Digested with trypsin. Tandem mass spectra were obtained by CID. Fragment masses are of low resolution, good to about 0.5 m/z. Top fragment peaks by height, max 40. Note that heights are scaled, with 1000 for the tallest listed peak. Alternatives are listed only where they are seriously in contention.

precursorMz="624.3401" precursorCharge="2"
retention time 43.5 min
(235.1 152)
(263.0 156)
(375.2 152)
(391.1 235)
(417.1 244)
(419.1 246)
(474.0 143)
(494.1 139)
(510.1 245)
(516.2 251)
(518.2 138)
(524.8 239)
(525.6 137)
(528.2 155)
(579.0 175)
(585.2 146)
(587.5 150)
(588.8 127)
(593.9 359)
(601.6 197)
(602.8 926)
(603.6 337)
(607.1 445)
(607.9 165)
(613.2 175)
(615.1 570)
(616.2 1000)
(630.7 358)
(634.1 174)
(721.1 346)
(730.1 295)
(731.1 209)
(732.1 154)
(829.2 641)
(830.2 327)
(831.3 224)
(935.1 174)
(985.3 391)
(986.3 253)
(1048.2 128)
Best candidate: YVGVVDVVNQR (secure)
Formula: C55H90N16O17
Calculated monoisotopic mass: 1246.6670 Da
Matched intensity: 30%
Backbone bonds with an ion: 5 of 10
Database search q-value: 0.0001
Observed mass: 1246.666 Da
Residues whose order the peaks leave open: Y1-V2, G3-V4, D6-V7, N9-R11
Fragment annotation:
- y3+, 417.1
- y4+, 516.2
- y6+, 730.1
- y7+, 829.2
- y9+, 985.3
- b2+, 263.0
- b4+, 419.1
- b5+, 518.2
- a2+, 235.1
- a4+, 391.1
- y7+ 13C, 830.2
- y9+ 13C, 986.3